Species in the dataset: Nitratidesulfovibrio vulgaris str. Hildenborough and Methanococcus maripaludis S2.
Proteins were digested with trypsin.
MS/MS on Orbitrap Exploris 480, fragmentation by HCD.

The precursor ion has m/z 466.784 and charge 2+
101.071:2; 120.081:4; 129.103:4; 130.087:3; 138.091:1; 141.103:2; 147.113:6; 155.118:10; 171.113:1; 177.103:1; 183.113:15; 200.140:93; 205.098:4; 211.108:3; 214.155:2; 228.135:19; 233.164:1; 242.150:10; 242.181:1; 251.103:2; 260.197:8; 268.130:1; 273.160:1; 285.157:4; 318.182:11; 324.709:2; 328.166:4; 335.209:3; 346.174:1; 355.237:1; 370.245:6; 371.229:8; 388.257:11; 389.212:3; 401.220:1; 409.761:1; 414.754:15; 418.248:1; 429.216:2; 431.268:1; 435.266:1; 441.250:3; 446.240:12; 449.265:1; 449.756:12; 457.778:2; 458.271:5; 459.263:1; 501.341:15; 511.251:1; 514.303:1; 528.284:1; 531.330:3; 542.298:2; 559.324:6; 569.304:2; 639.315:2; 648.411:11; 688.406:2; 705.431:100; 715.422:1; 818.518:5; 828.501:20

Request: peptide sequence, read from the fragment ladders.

The 2+ precursor ion, m/z 466.784, has neutral mass 931.553 Da.

y ladder (C-terminus first), start = water + proton (19.018):
y1 147.113: +128.095 = K
y2 260.197: +113.084 = L/I
y3 388.257: +128.060 = Q
y4 501.341: +113.084 = L/I
y5 648.411: +147.070 = F
y6 705.431: +57.020 = G
y7 818.518: +113.087 = L/I
Gap from the last y ion to MH+: 114.04 = N

b ladder, starting at 1.007 for a proton, read from the N-terminus:
b2 228.135: +227.128 = a gap that could be A + R, or L/I + N, or Q + V
b3 285.157: +57.022 = G

Matched peptide: NLGFIQIK. Calculated mass: 931.549 Da. The mass differences alone cannot distinguish L from I.

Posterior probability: 0.99
Identified fragments: 705.431 y6, 200.140 a2, 228.135 b2, 501.341 y4, 446.240 int. GFIQ, 648.411 y5, 388.257 y3, 318.182 int. LGF, 242.150 int. IQ, 260.197 y2, 371.229 y3-17, 147.113 y1, 370.245 y3-18, 458.271 p-17^2, 818.518 y7, 129.103 y1-18, 120.081 immonium F, 285.157 b3, 205.098 int. GF, 211.108 b2-17, 130.087 y1-17, 101.071 immonium Q, 457.778 p-18^2, 688.406 y6-17, 324.709 y5^2, 214.155 int. IQ-28, 177.103 int. GF-28, 268.130 b3-17, 171.113 int. LG, 409.761 y7^2, 355.237 int. IQI, 528.284 b5-17, 431.268 int. LGFI